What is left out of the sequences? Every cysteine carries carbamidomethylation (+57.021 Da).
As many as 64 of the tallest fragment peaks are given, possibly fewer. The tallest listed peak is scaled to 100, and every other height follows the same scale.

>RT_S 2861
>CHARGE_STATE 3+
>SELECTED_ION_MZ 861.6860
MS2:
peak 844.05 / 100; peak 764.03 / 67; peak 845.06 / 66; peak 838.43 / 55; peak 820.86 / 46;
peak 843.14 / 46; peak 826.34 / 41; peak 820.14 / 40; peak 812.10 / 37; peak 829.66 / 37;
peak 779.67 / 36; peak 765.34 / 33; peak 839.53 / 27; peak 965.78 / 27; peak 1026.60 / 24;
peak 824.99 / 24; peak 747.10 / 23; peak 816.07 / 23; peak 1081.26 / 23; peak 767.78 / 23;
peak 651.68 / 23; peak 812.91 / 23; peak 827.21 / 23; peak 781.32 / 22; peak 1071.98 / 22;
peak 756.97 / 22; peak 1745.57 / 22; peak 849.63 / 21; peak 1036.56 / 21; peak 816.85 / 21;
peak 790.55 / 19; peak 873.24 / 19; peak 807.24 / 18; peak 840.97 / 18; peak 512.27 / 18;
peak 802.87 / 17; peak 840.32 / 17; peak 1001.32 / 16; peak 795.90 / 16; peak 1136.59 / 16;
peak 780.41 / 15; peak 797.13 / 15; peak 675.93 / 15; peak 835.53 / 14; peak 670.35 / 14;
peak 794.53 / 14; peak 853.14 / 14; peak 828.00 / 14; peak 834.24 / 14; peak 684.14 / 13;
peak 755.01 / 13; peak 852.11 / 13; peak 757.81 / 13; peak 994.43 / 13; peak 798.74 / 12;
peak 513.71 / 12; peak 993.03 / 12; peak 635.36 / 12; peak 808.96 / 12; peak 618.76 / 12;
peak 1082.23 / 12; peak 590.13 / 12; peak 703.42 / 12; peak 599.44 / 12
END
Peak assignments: y6+ = 512.27, y7+ +S = 599.44, y8+ +A = 670.35, y10+ +PA = 838.43, y18++ = 829.66, y24++ = 1081.26, b17+ = 1745.57, b17++ = 873.24, b20++ +PAA = 993.03, y18-H2O++ = 820.86, y17++ or b15++ = 765.34, b21++ or y12-H2O+ = 1036.56, y10+ iso1 = 839.53
Rank 1: MYQGAGADMEGGMDDDTPAASGGPGPK [highly likely, 90%]
Elemental formula: C104H159N29O42S3 | Precursor error: +0.1 ppm | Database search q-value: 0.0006 | Measured neutral mass: 2582.036 Da | Residues the ladder does not order: M1-Q3, G4-M9, E10-T17, P18-A19, G22-K27

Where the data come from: Peptides were produced with trypsin as the protease. The fragments were produced by CID. Fragment masses are of low resolution, good to about 0.5 m/z.